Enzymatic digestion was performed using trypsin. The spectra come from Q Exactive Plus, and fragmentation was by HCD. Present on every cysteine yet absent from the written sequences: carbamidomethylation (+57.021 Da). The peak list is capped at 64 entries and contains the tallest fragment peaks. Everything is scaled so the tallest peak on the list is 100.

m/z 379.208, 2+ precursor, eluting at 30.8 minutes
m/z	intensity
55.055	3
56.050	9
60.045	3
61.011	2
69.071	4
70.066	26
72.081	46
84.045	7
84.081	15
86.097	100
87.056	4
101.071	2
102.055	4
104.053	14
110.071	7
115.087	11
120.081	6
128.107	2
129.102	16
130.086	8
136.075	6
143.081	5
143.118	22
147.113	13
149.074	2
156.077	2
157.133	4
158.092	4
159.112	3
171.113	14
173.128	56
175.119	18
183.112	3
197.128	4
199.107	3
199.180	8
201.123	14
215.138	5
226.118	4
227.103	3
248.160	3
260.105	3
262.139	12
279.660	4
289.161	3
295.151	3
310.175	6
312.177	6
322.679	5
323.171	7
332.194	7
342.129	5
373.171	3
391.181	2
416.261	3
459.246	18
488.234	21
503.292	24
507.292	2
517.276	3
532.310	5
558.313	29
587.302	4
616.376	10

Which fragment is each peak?
147.113,y1 +K
262.139,y2 +D
391.181,y3 +E
488.234,y4 +P
587.302,y5 +V
171.113,b2 +GL
129.102,y1-18
130.086,y1-17
373.171,y3-18
143.118,a2
197.128,int(VP)
199.107,int(PE-28)
227.103,int(PE)
342.129,int(PED)
70.066,immonium P
72.081,immonium V
84.045,immonium E-18
84.081,immonium K-17
86.097,immonium L/I
102.055,immonium E

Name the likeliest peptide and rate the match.
1. GLVPEDK	confident

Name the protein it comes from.
Ubiquitin domain-containing protein UBFD1 (Ubfd1, Q78JW9), residues 190 to 196.

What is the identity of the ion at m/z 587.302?
m/z 587.302 represents y5, namely the last 5 residues (VPEDK), charge 1+.